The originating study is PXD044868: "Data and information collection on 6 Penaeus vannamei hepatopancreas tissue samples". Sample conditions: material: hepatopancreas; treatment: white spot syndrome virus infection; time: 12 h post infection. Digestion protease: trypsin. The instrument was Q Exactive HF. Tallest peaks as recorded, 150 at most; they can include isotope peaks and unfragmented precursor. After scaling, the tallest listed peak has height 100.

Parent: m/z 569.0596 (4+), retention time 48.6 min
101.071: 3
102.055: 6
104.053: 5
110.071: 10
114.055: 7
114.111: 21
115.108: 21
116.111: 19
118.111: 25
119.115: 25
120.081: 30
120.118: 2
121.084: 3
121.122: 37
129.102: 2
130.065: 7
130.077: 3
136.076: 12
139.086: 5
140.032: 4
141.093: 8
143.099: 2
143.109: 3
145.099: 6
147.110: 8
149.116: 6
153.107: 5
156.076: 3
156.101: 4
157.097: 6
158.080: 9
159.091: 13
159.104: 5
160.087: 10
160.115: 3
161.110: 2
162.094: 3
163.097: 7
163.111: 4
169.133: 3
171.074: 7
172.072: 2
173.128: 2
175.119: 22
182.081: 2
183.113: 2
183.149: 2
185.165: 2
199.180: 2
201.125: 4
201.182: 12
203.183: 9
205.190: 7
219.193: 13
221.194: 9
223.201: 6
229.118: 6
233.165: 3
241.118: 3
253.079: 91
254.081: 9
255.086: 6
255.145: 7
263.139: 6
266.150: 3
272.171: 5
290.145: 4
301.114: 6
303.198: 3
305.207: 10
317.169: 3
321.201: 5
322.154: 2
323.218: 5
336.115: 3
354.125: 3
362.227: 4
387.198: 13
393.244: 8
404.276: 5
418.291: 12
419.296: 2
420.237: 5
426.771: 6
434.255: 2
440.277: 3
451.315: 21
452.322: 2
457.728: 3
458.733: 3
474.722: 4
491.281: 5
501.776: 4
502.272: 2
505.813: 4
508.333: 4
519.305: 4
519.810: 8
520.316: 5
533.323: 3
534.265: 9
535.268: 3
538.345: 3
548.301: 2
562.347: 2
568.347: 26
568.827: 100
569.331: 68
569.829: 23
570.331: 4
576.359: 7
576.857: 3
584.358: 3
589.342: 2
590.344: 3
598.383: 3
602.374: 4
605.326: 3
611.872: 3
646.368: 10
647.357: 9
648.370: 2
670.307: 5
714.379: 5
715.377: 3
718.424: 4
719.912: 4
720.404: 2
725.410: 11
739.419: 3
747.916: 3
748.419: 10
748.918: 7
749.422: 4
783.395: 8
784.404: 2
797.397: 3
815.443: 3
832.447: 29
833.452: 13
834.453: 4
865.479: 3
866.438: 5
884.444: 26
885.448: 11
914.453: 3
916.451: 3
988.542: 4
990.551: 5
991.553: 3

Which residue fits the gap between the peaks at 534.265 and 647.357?
With a residue mass of 113.084, leucine or isoleucine (L/I) matches the gap of 113.092.

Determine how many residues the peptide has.
Residues: 14.

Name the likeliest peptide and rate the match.
  (+304.21)-DK(+304.21)WLATDGMLFPDR (secure, 99%)

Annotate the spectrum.
mz,ion
104.053,imm. M
114.111,tag reporter
115.108,tag reporter
116.111,tag reporter
118.111,tag reporter
119.115,tag reporter
120.118,tag reporter
121.122,tag reporter
159.091,imm. W
175.119,y1
290.145,y2
387.198,y3
420.237,b1
426.771,b2^2
519.810,b3^2
520.316,b3^2 M+1
534.265,y4
535.268,y4 M+1
576.359,b4^2
576.857,b4^2 M+1
611.872,b5^2
647.357,y5
719.912,b7^2
739.419,b8-18^2
748.419,b8^2
748.918,b8^2 M+1
749.422,b8^2 M+2